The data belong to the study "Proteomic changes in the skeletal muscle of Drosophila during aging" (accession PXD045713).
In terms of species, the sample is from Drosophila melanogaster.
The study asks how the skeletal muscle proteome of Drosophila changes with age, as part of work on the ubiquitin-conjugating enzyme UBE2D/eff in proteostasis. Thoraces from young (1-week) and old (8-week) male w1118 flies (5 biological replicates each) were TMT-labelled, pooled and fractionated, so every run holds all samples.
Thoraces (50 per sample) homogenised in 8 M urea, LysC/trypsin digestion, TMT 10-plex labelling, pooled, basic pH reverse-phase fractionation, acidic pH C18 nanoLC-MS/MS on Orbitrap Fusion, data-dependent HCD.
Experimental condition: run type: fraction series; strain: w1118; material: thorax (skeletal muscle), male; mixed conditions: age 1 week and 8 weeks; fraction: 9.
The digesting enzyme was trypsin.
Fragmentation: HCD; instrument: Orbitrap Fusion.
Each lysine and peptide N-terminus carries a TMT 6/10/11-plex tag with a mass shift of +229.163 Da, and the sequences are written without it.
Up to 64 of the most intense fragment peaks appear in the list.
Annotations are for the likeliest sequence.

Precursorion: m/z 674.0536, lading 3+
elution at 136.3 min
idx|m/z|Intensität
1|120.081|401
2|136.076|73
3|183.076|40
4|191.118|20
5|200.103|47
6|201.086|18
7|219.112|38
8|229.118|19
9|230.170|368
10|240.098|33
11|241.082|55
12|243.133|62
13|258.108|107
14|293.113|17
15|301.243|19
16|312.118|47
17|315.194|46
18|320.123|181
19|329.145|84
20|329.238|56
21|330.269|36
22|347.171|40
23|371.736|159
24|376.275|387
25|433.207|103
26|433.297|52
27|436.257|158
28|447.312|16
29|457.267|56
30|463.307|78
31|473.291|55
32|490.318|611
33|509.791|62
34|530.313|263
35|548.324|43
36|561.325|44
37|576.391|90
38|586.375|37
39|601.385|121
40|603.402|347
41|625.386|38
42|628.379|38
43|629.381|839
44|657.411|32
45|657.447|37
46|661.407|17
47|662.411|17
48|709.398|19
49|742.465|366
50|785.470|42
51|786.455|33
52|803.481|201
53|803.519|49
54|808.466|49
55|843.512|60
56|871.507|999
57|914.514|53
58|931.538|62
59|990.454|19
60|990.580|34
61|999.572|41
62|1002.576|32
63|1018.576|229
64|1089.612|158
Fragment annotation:
y1 +K 376.275
y2 +N 490.318
y3 +L 603.402
y5 +EA 803.481
y6 +Q 931.538
y7 +A 1002.576
b1 +V 329.238
b3 +SN 530.313
b4 +V 629.381
b5 +I 742.465
b6 +E 871.507
b7 +F 1018.576
b8 +A 1089.612
y2-NH3 473.291
y3-NH3 586.375
y4-NH3 657.411
y5-H2O 785.470
y5-NH3 786.455
y6-NH3 914.514
y6-H2O^2 457.267
a1 301.243
a4 601.385
a6 843.512
a7 990.580
int EA-H2O 183.076
int FA-CO 191.118
int AQ 200.103
int EA 201.086
int FA 219.112
int QE-H2O 240.098
int IE 243.133
int QE 258.108
int AQE 329.145
int FAQ 347.171
imm(F) 120.081
intact tag 230.170
Shortlist:
#1 VSNVIEFAQEALNK, probability 99%
Modifications: only the fixed ones
Calculated mass: 2019.1406 Da
Precursor mass error: -0.8 ppm
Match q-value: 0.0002
Measured neutral mass: 2019.139 Da